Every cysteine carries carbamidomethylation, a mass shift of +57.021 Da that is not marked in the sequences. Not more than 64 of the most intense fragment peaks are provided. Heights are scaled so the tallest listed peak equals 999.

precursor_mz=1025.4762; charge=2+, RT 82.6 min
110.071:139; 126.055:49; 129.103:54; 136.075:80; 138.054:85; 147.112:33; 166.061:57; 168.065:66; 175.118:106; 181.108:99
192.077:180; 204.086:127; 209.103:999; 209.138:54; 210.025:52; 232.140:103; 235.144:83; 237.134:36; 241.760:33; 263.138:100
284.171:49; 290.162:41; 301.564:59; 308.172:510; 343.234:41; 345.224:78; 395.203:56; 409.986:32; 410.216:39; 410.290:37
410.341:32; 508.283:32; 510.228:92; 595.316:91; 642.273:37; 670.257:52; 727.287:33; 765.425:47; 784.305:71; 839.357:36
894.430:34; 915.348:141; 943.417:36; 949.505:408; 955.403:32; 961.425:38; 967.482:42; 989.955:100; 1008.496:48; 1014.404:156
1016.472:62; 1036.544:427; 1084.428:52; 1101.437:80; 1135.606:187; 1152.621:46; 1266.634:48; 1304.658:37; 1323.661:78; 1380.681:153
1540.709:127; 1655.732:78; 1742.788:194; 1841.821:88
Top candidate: AHVSDCGGMVSPSGLSYIGR - 99%
Modifications: only the fixed ones
Formula: C85H136N26O29S2
Calculated monoisotopic mass: 2048.9408 Da
Precursor mass error: -1.4 ppm
Explained intensity: 75%
Bond coverage: 17 of 19
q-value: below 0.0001
Order taken from the database: P12-S13, G14-L15
Assigned peaks:
- 110.071: immonium H
- 136.075: immonium Y
- 175.118: y1
- 181.108: a2
- 209.103: b2
- 209.138: int HV-CO
- 232.140: y2
- 237.134: int HV
- 290.162: b3-H2O
- 308.172: b3
- 345.224: y3
- 395.203: b4
- 508.283: y4
- 510.228: b5
- 595.316: y5
- 670.257: b6
- 727.287: b7
- 765.425: y7
- 784.305: b8
- 915.348: b9
- 949.505: y9
- 989.955: y19++
- 1014.404: b10
- 1016.472: precursor-H2O++
- 1036.544: y10
- 1101.437: b11
- 1135.606: y11
- 1266.634: y12
- 1323.661: y13
- 1380.681: y14
- 1540.709: y15
- 1655.732: y16
- 1742.788: y17
- 1841.821: y18

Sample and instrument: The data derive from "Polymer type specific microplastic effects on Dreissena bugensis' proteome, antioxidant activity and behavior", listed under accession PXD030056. Species of origin: Dreissena rostriformis bugensis. Experimental condition: material: digestive gland. Digestion was done with trypsin. Source instrument: Q Exactive HF-X.